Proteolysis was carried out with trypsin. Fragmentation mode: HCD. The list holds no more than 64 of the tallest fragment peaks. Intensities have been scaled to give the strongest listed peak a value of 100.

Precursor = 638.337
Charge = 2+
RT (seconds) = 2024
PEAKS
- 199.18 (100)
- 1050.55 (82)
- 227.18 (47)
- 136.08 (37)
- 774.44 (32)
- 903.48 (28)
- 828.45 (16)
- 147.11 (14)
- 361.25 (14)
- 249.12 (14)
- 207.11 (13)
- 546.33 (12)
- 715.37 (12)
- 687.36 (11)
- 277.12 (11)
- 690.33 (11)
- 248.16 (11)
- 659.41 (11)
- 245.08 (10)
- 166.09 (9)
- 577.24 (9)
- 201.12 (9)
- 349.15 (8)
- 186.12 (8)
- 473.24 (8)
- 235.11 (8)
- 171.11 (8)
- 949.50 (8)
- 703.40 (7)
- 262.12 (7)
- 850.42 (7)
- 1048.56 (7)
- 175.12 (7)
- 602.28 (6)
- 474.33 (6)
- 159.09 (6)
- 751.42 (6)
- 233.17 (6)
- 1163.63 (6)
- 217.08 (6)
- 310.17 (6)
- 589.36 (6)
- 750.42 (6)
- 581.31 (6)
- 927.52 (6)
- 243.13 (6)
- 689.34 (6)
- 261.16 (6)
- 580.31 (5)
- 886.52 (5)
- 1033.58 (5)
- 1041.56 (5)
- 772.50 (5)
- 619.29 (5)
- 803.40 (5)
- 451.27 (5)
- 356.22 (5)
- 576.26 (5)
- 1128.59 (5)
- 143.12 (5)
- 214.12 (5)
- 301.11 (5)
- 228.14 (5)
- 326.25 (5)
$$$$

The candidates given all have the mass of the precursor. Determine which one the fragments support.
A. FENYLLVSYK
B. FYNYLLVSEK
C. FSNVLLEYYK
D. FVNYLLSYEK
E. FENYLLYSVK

FSNVLLEYYK, candidate C. Matched b and y ions: 4 for A, 2 for B, 11 for C, 3 for D and 3 for E.

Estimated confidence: 99%
Fragment matches: 147.11 = y1; 310.17 = y2; 473.24 = y3; 602.28 = y4; 715.37 = y5; 828.45 = y6; 927.52 = y7; 1041.56 = y8; 1128.59 = y9; 235.11 = b2; 349.15 = b3; 207.11 = a2; 136.08 = immonium Y